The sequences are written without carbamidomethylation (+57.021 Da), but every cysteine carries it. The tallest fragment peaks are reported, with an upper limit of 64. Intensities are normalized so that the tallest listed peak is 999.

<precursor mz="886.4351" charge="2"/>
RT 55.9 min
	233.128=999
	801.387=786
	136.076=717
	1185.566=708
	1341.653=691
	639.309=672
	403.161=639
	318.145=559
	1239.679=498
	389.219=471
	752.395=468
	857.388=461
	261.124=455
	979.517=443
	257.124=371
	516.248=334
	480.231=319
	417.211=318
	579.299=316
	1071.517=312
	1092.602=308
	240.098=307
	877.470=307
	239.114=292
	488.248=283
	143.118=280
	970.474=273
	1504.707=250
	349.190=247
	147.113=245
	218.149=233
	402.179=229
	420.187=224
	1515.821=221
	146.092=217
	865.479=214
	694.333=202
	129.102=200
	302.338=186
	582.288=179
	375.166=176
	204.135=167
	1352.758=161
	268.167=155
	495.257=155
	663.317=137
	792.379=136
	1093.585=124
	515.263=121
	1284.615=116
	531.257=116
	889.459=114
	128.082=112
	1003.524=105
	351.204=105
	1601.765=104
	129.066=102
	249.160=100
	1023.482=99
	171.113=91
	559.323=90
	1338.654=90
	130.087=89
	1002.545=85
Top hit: GLPYGVNTLYDVMMAK [70%]; else GIPYGVNTLYDVMMAK [20%]
Annotation under the best match: 129.102 = y1-H2O, 130.087 = y1-NH3, 136.076 = imm(Y), 143.118 = a2, 147.113 = y1, 171.113 = b2, 218.149 = y2, 268.167 = b3, 318.145 = int(PYG), 349.190 = y3, 417.211 = int(PYGV), 480.231 = y4, 488.248 = b5, 531.257 = int(PYGVN), 579.299 = y5, 694.333 = y6, 792.379 = y14-H2O(2+), 801.387 = y14(2+), 857.388 = y7, 970.474 = y8, 1071.517 = y9, 1185.566 = y10, 1284.615 = y11, 1341.653 = y12, 1504.707 = y13, 1601.765 = y14

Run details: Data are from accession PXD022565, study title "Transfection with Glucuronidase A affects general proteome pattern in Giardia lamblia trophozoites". The origin of the sample is Giardia duodenalis assemblage B. Sample conditions: strain: WBC6; material: trophozoites; genotype: wild type (untransfected); medium: modified TYI-S-33. Peptides were generated by digestion with trypsin. For these measurements the instrument was Q Exactive HF and fragmentation was done by HCD.